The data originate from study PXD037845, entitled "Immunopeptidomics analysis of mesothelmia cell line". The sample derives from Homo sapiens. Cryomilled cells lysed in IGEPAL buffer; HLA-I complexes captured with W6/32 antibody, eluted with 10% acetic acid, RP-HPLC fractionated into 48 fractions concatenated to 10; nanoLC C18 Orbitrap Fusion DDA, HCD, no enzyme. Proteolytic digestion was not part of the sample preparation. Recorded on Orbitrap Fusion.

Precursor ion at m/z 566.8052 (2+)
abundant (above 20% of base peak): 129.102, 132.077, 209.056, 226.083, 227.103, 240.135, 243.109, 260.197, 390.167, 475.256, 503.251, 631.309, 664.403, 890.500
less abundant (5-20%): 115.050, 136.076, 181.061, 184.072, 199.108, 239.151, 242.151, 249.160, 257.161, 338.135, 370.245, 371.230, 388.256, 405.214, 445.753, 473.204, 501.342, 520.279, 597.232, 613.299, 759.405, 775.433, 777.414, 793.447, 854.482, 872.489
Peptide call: NQPEYIQKL
Estimated confidence: 0.99
Modifications: none
Elemental formula: C51H81N13O16
Matched intensity: 58%
Bonds covered: 6 of 8
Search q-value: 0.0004
Organism: Homo sapiens
Stretches of unproven order: N1-Q2, K8-L9
Peak identities: 136.08 imm. Y, 226.08 b2-NH3, 243.11 b2, 260.20 y2, 370.25 y3-H2O, 371.23 y3-NH3, 388.26 y3, 390.17 internal PEY, 405.21 internal YIQ, 445.75 y7++, 501.34 y4, 503.25 internal PEYI, 631.31 internal PEYIQ, 664.40 y5, 759.41 internal PEYIQK, 775.43 y6-H2O, 793.45 y6, 872.49 y7-H2O, 890.50 y7